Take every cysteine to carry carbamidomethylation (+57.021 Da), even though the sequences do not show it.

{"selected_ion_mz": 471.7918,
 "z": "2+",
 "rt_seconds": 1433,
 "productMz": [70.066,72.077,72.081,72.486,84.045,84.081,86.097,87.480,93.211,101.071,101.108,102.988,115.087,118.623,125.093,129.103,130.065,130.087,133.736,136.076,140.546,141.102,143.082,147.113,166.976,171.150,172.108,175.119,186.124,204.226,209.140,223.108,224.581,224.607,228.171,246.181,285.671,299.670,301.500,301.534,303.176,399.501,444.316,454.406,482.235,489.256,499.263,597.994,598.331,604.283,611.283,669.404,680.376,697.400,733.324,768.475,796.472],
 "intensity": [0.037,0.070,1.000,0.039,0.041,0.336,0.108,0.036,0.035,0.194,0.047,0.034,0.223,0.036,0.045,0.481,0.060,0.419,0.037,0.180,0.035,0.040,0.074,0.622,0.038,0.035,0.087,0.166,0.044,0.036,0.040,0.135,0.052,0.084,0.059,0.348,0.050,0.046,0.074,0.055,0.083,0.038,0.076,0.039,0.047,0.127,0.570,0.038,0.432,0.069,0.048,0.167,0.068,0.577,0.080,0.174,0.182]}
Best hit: RLNDVVVK (probable)
Mass error: +3.4 ppm
Intensity explained: 69%
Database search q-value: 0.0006
Protein: Large ribosomal subunit protein uL30 (rpmD, A0ABY6IDS8)
Residues: 30-37
Neutral mass: 941.569 Da
Labelled peaks: 72.081 = immonium V, 84.081 = immonium K-NH3, 86.097 = immonium L/I, 101.108 = immonium K, 129.103 = y1-H2O, 130.087 = y1-NH3, 147.113 = y1, 228.171 = y2-H2O, 246.181 = y2, 299.670 = b5++, 444.316 = y4, 482.235 = b4-NH3, 499.263 = b4, 598.331 = b5, 669.404 = a6, 680.376 = b6-NH3, 697.400 = b6, 768.475 = a7, 796.472 = b7

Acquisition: Organism(s): Streptomyces peucetius subsp. caesius. The proteins had been digested by trypsin. Precursors were fragmented using HCD; instrument: Q Exactive HF.